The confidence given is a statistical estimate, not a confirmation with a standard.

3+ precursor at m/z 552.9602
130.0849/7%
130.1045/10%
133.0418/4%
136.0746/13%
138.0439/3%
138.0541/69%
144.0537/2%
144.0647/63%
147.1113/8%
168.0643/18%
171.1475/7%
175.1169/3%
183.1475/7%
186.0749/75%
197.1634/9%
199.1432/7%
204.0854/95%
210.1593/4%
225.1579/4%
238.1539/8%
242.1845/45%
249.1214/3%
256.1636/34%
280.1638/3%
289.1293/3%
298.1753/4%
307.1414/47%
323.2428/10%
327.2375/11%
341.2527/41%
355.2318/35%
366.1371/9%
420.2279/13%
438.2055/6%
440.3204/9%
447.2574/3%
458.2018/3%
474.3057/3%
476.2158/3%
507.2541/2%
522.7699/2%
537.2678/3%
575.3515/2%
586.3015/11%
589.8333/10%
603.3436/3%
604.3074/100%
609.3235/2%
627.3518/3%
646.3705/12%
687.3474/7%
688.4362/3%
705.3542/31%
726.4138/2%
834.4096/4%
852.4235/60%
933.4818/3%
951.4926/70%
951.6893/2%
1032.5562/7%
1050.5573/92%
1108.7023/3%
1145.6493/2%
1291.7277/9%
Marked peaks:
* 604.3074 = y5
* 204.0854 = HexNAc oxonium
* 1050.5573 = y9
* 186.0749 = HexNAc-H2O oxonium
* 951.4926 = y8
* 138.0541 = HexNAc fragment oxonium
* 144.0647 = HexNAc fragment oxonium
* 852.4235 = y7
* 307.1414 = y2
* 242.1845 = b2
* 341.2527 = b3
* 705.3542 = y6
* 168.0643 = HexNAc-2H2O oxonium
* 420.2279 = y3
* 646.3705 = Y0^2
* 327.2375 = int KVV
* 586.3015 = y5-18
* 589.8333 = y10^2
* 323.2428 = b3-18
* 440.3204 = b4
* 366.1371 = HexHexNAc oxonium
* 1291.7277 = Y0
* 147.1113 = y1
* 199.1432 = int VV
* 130.0849 = y1-17
* 171.1475 = int VV-28
* 687.3474 = y6-18
* 1032.5562 = y9-18
* 133.0418 = immonium C(cam)
* 298.1753 = int PSI
* 834.4096 = y7-18
* 225.1579 = b2-17
* 280.1638 = int PSI-18
* 289.1293 = y2-18
* 933.4818 = y8-18
* 249.1214 = int FT
* 458.2018 = int PSIC[Carbamidomethyl]
* 447.2574 = int VVFT
* 474.3057 = int KVVF
* 688.4362 = b6
* 507.2541 = y4
Top candidate: IKVVFTPSIC[Carbamidomethyl]K with O-linked sugar of composition HexNAc1Hex1 (+365.132 Da) (unlocalised)
Certainty: 90%
Measured neutral mass: 1655.859 Da

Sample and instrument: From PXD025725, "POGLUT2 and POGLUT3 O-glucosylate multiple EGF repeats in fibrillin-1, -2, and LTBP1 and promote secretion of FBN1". Biological source: Homo sapiens. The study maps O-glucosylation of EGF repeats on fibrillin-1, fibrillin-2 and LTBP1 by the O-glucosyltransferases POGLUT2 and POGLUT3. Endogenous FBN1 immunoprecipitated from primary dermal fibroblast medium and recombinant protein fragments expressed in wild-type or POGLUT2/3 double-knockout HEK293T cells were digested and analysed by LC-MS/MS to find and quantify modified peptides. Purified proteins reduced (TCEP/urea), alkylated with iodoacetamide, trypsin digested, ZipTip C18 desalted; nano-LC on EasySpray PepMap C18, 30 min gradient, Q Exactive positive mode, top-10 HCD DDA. Conditions of this sample: strain: HEK293T; material: recombinant protein purified from conditioned medium; genotype: wild type; protein: LTBP1. Enzymatic digestion was performed using trypsin. Run on Q Exactive, fragmented with HCD.